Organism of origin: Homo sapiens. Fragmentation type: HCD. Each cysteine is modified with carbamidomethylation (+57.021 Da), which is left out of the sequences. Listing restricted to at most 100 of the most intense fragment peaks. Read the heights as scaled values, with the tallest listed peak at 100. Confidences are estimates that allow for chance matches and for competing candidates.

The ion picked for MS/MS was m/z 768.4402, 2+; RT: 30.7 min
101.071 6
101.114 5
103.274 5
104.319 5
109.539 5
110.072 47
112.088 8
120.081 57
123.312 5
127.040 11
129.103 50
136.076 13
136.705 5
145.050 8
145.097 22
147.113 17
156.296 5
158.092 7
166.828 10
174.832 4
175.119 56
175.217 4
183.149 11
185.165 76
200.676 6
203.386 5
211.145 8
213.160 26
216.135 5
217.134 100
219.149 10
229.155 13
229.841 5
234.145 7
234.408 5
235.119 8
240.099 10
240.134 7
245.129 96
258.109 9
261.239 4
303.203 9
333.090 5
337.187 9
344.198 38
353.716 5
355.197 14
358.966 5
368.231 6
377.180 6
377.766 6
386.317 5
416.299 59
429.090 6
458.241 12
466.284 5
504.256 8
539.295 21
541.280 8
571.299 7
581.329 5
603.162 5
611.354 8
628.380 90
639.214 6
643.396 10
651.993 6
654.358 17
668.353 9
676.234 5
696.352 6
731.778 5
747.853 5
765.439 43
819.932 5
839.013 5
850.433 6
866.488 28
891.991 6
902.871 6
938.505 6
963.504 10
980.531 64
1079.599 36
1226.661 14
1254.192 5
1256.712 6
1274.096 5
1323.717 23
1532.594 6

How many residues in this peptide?
A total of 13 residues.

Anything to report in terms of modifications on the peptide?
No, none to report.

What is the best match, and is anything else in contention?
VLPFVNTHPDKLR
Estimated confidence: very high, 99%

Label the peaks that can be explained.
m/z 110.072: immonium H
m/z 112.088: immonium R-NH3
m/z 120.081: immonium F
m/z 158.092: y1-NH3+
m/z 175.119: y1+
m/z 183.149: internal LP-CO
m/z 185.165: a2+
m/z 211.145: internal LP
m/z 213.160: b2+
m/z 217.134: internal PF-CO
m/z 235.119: internal HP
m/z 245.129: internal PF
m/z 344.198: internal PFV
m/z 416.299: y3+
m/z 458.241: internal PFVN
m/z 611.354: y5-NH3+
m/z 628.380: y5+
m/z 696.352: internal PFVNTH
m/z 765.439: y6+
m/z 866.488: y7+
m/z 963.504: y8-NH3+
m/z 980.531: y8+
m/z 1079.599: y9+
m/z 1226.661: y10+
m/z 1323.717: y11+

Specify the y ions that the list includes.
y1, y3, y5, y6, y7, y8, y9, y10 and y11.

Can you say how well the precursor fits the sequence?
The calculated m/z equals 768.4383; accordingly, the error equals +2.5 ppm.

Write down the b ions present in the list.
b2.

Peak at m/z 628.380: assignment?
The ion observed at m/z 628.380 is y5+. It represents the last 5 residues (PDKLR), charge 1+.